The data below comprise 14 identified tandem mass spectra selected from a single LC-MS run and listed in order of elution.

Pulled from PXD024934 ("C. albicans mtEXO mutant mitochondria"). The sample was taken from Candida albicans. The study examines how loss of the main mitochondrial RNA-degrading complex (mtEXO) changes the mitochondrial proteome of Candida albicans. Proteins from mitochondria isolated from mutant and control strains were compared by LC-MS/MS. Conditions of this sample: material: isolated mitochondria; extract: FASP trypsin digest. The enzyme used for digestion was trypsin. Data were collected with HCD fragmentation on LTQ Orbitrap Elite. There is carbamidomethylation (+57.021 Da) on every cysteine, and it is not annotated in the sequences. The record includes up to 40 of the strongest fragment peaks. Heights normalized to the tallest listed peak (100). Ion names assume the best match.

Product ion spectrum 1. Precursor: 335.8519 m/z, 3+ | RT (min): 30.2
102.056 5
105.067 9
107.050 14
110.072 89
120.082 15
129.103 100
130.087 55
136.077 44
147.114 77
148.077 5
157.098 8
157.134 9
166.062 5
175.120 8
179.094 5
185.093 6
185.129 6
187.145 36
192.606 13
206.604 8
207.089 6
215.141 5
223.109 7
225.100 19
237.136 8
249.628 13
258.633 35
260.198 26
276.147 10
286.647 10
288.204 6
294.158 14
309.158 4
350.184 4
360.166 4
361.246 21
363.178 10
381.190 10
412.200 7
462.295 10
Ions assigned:
* 147.114 = y1
* 260.198 = y2
* 361.246 = y3
* 462.295 = y4
* 157.098 = b2
* 294.158 = b3
* 381.190 = b4
* 130.087 = y1-NH3
* 276.147 = b3-H2O
* 363.178 = b4-H2O
* 129.103 = a2
* 187.145 = int(TL-CO)
* 207.089 = int(HS-H2O)
* 215.141 = int(TL)
* 225.100 = int(HS)
* 237.136 = int(VH)
* 110.072 = immonium H
* 136.077 = immonium Y
Top candidate: GVHSYTTLK [99%]
Precursor mass error: +4.7 ppm
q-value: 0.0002
Residues whose order the peaks leave open: G1-V2

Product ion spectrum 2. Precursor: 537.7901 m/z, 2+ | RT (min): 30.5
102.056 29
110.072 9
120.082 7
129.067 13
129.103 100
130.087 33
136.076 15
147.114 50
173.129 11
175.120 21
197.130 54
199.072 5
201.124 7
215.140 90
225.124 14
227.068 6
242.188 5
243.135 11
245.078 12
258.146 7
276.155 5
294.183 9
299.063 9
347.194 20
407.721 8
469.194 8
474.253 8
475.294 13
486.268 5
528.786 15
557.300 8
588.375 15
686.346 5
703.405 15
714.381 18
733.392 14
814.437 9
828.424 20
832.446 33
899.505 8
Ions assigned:
* 147.114 = y1
* 276.155 = y2
* 347.194 = y3
* 475.294 = y4
* 588.375 = y5
* 703.405 = y6
* 832.446 = y7
* 243.135 = b2
* 129.103 = y1-H2O
* 130.087 = y1-NH3
* 258.146 = y2-H2O
* 814.437 = y7-H2O
* 407.721 = y7-H2O++
* 225.124 = b2-H2O
* 469.194 = b4-H2O
* 102.056 = a1
* 215.140 = a2
* 528.786 = precursor-H2O++
* 227.068 = int(ED-H2O)
* 242.188 = int(LK)
* 245.078 = int(ED)
Top candidate: EIEDLKAEK [99%]
Precursor mass error: +4.8 ppm
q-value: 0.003
Residues whose order the peaks leave open: E1-I2

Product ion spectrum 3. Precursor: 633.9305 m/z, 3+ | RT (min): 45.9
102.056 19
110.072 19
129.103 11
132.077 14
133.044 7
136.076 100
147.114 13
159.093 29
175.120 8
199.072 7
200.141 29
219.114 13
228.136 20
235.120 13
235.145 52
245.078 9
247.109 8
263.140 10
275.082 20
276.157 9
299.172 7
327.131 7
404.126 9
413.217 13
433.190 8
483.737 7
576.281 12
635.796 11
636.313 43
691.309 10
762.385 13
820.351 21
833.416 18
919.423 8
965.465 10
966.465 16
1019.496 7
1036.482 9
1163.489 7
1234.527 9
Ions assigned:
* 147.114 = y1
* 276.157 = y2
* 413.217 = y3
* 576.281 = y4
* 691.309 = y5
* 820.351 = y6
* 919.423 = y7
* 1163.489 = y9
* 1234.527 = y10
* 263.140 = b2
* 129.103 = y1-H2O
* 235.145 = a2
* 245.078 = int(DE)
* 275.082 = int(NC)
* 404.126 = int(NCE)
* 102.056 = immonium E
* 110.072 = immonium H
* 133.044 = immonium C(cam)
* 136.076 = immonium Y
Top candidate: YVNCEADEVEDYHEK [99%]
Precursor mass error: +3.6 ppm
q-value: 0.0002
Residues whose order the peaks leave open: Y1-V2, N3-E5, D7-E8

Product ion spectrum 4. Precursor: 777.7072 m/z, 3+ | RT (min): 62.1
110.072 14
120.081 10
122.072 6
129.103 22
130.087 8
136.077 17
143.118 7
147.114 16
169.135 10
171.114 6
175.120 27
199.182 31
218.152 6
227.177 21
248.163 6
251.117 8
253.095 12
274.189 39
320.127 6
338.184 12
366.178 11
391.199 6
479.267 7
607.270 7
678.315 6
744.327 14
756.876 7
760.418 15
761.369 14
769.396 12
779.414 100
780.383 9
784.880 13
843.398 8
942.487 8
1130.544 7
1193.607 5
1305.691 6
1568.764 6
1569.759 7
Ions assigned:
* 175.120 = y1
* 391.199 = y3
* 607.270 = y5
* 744.327 = y6
* 843.398 = y7
* 942.487 = y8
* 1130.544 = y10
* 1568.764 = y14
* 784.880 = y14++
* 227.177 = b2
* 678.315 = y12-NH3++
* 1569.759 = b15-H2O
* 199.182 = a2
* 338.184 = int(VHT)
* 110.072 = immonium H
Top candidate: LIASCAM[+15.9949]PVQNGMVVHTDSER [90%]
Precursor mass error: +7.7 ppm
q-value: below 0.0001
Residues whose order the peaks leave open: A3-M7, P8-N11, G12-M13, T17-D18, S19-E20

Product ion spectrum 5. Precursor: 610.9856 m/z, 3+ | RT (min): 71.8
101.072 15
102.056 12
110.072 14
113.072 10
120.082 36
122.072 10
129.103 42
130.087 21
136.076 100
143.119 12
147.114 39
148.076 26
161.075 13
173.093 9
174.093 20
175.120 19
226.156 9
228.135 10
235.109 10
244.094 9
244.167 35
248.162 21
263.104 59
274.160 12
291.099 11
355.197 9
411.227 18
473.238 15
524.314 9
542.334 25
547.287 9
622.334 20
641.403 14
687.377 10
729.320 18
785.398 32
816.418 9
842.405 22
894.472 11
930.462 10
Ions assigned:
* 147.114 = y1
* 244.167 = y2
* 542.334 = y5
* 641.403 = y6
* 729.320 = b6
* 842.405 = b7
* 129.103 = y1-H2O
* 130.087 = y1-NH3
* 226.156 = y2-H2O
* 355.197 = y3-NH3
* 785.398 = b14-H2O++
* 228.135 = int(AVG)
* 101.072 = immonium Q
* 102.056 = immonium E
* 136.076 = immonium Y
Top candidate: VNDRDELYNAVGIQPK [90%]
Precursor mass error: +4.3 ppm
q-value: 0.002
Residues whose order the peaks leave open: V1-E6, Y8-A10, G12-Q14

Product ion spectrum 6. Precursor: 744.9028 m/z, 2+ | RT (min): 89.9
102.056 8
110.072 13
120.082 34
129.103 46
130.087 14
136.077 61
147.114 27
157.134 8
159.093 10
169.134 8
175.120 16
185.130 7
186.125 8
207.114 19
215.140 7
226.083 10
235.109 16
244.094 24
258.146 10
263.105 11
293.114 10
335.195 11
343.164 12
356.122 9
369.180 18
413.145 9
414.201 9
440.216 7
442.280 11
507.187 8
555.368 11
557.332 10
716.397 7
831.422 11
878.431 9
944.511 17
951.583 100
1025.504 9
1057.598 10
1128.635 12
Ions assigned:
* 147.114 = y1
* 716.397 = y6
* 831.422 = y7
* 944.511 = y8
* 1057.598 = y9
* 1128.635 = y10
* 129.103 = y1-H2O
* 130.087 = y1-NH3
* 258.146 = y2-NH3
* 244.094 = b3-H2O
* 343.164 = b4-H2O
* 414.201 = b5-H2O
Top candidate: SSSVAIIDVNDLQK [90%]
Precursor mass error: +5.3 ppm
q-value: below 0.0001
Residues whose order the peaks leave open: S1-V4, V9-Q13

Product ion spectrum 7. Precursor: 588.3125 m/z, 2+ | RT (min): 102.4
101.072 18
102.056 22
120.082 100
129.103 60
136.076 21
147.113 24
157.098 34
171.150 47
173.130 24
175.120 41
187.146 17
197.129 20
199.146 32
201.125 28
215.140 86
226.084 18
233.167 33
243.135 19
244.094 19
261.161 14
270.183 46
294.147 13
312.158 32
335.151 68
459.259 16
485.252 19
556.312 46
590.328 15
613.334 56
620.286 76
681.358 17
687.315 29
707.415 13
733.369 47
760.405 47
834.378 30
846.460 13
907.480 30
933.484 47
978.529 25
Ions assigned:
* 175.120 = y1
* 335.151 = y2
* 620.286 = y5
* 733.369 = y6
* 846.460 = y7
* 933.484 = y8
* 243.135 = b2
* 312.158 = b3-H2O
* 102.056 = a1
* 215.140 = a2
Top candidate: EISLLGLDCR [99%]
Precursor mass error: +7.5 ppm
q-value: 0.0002
Residues whose order the peaks leave open: E1-I2, G6-D8

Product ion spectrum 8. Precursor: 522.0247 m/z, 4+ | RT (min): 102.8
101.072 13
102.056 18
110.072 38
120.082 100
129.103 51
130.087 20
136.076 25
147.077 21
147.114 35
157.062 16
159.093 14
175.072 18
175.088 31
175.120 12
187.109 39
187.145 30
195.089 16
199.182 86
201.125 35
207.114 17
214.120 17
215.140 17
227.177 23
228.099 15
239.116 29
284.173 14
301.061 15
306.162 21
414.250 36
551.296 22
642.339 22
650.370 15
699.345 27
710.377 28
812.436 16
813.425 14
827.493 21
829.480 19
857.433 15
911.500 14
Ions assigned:
* 147.114 = y1
* 284.173 = y2
* 642.339 = y5
* 857.433 = y7
* 227.177 = b2
* 129.103 = y1-H2O
* 130.087 = y1-NH3
* 199.182 = a2
* 101.072 = immonium Q
* 102.056 = immonium E
* 110.072 = immonium H
Top candidate: LISSAEEAKDLASQMLNHK [90%]
Precursor mass error: +6.0 ppm
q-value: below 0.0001
Residues whose order the peaks leave open: S3-A12, S13-Q14, M15-N17

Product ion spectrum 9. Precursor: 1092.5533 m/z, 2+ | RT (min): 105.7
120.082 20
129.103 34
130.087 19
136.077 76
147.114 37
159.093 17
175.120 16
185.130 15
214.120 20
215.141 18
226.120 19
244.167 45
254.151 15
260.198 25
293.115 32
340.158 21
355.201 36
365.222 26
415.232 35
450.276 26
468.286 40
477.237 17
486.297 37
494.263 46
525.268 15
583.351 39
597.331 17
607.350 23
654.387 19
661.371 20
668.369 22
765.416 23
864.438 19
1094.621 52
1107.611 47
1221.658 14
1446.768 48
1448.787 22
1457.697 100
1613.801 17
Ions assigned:
* 147.114 = y1
* 244.167 = y2
* 486.297 = y4
* 583.351 = y5
* 654.387 = y6
* 1107.611 = y10
* 1221.658 = y11
* 1446.768 = y13
* 185.130 = b2
* 477.237 = b4
* 129.103 = y1-H2O
* 130.087 = y1-NH3
* 355.201 = y3-H2O
* 468.286 = y4-H2O
* 765.416 = y7-H2O
* 226.120 = int(PQ)
* 293.115 = int(YE)
* 525.268 = int(PQVEA)
* 120.082 = immonium F
* 136.077 = immonium Y
Top candidate: ALYEFNPQNPQVEAPLEPK [99%]
Precursor mass error: +1.0 ppm
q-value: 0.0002
Residues whose order the peaks leave open: A1-L2, Y3-E4, F5-N6, P7-Q8, P10-E13, L16-E17

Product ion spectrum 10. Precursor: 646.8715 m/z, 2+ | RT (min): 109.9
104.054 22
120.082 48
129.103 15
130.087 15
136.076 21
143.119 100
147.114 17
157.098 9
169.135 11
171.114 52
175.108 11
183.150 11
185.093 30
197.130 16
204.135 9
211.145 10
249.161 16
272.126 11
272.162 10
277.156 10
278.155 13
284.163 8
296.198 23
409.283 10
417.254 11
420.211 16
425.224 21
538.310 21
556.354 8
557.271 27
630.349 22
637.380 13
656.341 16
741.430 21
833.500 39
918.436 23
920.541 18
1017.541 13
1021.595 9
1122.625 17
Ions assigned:
* 147.114 = y1
* 278.155 = y2
* 425.224 = y3
* 538.310 = y4
* 637.380 = y5
* 833.500 = y7
* 417.254 = y7++
* 920.541 = y8
* 1122.625 = y10
* 171.114 = b2
* 272.162 = b3
* 129.103 = y1-H2O
* 130.087 = y1-NH3
* 143.119 = a2
* 157.098 = int(SP-CO)
* 169.135 = int(PV-CO)
* 185.093 = int(SP)
* 197.130 = int(PV)
* 284.163 = int(SPV)
* 296.198 = int(PVV)
* 409.283 = int(PVVL)
* 556.354 = int(PVVLF)
* 104.054 = immonium M
* 120.082 = immonium F
Top candidate: AVTTSPVVLFMK [99%]
Precursor mass error: +5.8 ppm
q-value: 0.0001
Residues whose order the peaks leave open: A1-V2, P6-V7

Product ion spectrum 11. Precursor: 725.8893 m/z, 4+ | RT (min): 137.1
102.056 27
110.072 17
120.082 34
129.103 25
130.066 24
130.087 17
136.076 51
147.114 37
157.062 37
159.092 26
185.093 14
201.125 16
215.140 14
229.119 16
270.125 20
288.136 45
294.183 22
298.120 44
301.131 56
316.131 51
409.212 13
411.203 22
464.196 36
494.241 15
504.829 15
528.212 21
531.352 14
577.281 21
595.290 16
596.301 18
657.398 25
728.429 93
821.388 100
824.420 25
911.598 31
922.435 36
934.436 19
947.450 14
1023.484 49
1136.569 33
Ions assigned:
* 147.114 = y1
* 531.352 = y5
* 911.598 = y9
* 504.829 = y10++
* 301.131 = b2
* 464.196 = b3
* 577.281 = b4
* 934.436 = b7
* 824.420 = b21+++
* 129.103 = y1-H2O
* 130.087 = y1-NH3
* 102.056 = immonium E
* 110.072 = immonium H
* 136.076 = immonium Y
Top candidate: YHYLLEDLDEQGRPYPPGLITAVIK [90%]
Precursor mass error: +5.5 ppm
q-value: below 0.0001
Residues whose order the peaks leave open: Y1-H2, L5-D7, L8-Y15, P17-I20, A22-I24
Probable co-eluting peptide: EWLTTPWEDFK (2+, m/z 726.35): y2 294.183, b2 316.131, y3 409.212, y6 821.388, y7 922.435, y8 1023.484, y9 1136.569

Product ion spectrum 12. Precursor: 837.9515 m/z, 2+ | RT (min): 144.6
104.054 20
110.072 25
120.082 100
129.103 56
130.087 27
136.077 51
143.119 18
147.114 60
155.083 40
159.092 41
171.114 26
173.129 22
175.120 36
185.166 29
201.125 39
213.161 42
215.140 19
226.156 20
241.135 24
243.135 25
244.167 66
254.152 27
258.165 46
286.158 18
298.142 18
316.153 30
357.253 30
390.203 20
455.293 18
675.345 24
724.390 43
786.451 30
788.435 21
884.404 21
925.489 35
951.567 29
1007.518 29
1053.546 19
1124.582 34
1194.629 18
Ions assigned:
* 147.114 = y1
* 357.253 = y3
* 1194.629 = y10
* 724.390 = y13++
* 129.103 = y1-H2O
* 130.087 = y1-NH3
* 254.152 = int(PGV)
* 298.142 = int(DIS-H2O)
* 316.153 = int(DIS)
* 120.082 = immonium F
Top candidate: GGIPGVNFNFDISPLK [90%]
Precursor mass error: +6.4 ppm
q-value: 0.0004
Residues whose order the peaks leave open: G1-I3, P4-V6, N7-S13, P14-L15

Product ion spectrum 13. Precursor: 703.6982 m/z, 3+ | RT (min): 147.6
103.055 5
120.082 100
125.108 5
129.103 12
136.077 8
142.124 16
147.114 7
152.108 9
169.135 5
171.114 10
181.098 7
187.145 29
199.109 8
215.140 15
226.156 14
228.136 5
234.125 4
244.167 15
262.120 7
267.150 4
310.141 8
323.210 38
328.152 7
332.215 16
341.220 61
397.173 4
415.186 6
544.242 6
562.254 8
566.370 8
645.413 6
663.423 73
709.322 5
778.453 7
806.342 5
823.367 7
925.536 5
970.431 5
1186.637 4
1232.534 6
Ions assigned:
* 147.114 = y1
* 244.167 = y2
* 341.220 = y3
* 171.114 = y3++
* 566.370 = y5
* 663.423 = y6
* 332.215 = y6++
* 778.453 = y7
* 1186.637 = y10
* 215.140 = b2
* 129.103 = y1-H2O
* 226.156 = y2-H2O
* 323.210 = y3-H2O
* 187.145 = a2
* 181.098 = int(TP-H2O)
* 199.109 = int(TP)
* 234.125 = int(FN-CO)
* 262.120 = int(FN)
* 310.141 = int(DPP)
* 328.152 = int(PTE)
* 415.186 = int(PTES)
* 562.254 = int(PTESF)
* 709.322 = int(PTESFF)
* 120.082 = immonium F
Top candidate: LTPTESFFNFFDPPKPPK [90%]
Precursor mass error: +5.2 ppm
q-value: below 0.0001
Residues whose order the peaks leave open: L1-T2, P3-F8, N9-F11, P14-K15

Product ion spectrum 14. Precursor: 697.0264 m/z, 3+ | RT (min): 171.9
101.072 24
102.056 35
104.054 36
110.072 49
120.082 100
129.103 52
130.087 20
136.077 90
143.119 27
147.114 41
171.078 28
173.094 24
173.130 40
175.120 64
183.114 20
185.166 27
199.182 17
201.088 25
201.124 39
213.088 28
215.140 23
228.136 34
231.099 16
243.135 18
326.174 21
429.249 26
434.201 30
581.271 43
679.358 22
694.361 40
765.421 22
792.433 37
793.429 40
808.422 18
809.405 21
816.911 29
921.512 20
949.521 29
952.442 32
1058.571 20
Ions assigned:
* 175.120 = y1
* 808.422 = y6
* 921.512 = y7
* 1058.571 = y8
* 679.358 = y11++
* 816.911 = y14++
* 231.099 = b2
* 213.088 = b2-H2O
* 326.174 = b3-H2O
* 102.056 = a1
* 104.054 = immonium M
* 110.072 = immonium H
* 136.077 = immonium Y
Top candidate: ETIISGMGELHLEIYVER [90%]
Precursor mass error: +0.6 ppm
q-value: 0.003
Residues whose order the peaks leave open: E1-T2, S5-M7, G8-L10, E13-E17